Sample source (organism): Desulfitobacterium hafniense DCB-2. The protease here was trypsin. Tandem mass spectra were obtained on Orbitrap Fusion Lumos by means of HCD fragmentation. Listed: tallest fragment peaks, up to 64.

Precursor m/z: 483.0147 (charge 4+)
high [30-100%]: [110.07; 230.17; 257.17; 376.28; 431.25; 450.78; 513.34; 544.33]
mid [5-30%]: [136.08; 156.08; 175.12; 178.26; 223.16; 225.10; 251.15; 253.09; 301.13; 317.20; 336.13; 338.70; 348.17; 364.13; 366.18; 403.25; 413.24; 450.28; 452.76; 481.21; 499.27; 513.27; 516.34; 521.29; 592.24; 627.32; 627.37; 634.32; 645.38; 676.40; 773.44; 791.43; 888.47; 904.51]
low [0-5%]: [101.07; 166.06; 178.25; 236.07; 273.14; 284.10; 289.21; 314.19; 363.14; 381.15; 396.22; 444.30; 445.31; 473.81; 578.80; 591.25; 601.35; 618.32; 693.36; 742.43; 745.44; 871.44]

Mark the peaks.
101.07 is Q immonium, 110.07 is H immonium, 136.08 is Y immonium, 223.16 is int. HL-CO, 225.10 is int. DH-CO, 230.17 is intact tag, 251.15 is int. HL, 253.09 is int. DH, 257.17 is y2^2, 273.14 is int. YH-CO, 289.21 is a1, 301.13 is int. YH, 317.20 is b1, 338.70 is y3^2, 366.18 is int. DHL, 376.28 is y1, 381.15 is int. QDH, 396.22 is y4^2, 403.25 is a2, 413.24 is b2-H2O, 431.25 is b2, 452.76 is y5^2, 481.21 is int. DHLD, 513.27 is b7^2, 513.34 is y2, 516.34 is a3, 521.29 is y6^2, 544.33 is b3, 578.80 is y7^2, 618.32 is b9-H2O^2, 627.32 is b9^2, 627.37 is b4-H2O, 634.32 is y8-NH3^2, 645.38 is b4, 676.40 is y3, 693.36 is y9^2, 745.44 is a5, 773.44 is b5, 791.43 is y4, 871.44 is b6-NH3, 888.47 is b6, 904.51 is y5

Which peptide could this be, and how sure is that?
[TMT6plex]-SNLTQDHLDYHK[TMT6plex], probability 99%

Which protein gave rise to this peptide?
UDP-N-acetylmuramoyl-L-alanyl-D-glutamate--2,6-diaminopimelate ligase (murE, B8FT61), residues 204 to 215.

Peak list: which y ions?
y1, y2, y3, y4, y5, y6, y7 and y9.

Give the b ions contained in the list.
b1, b2, b3, b4, b5, b6, b7 and b9.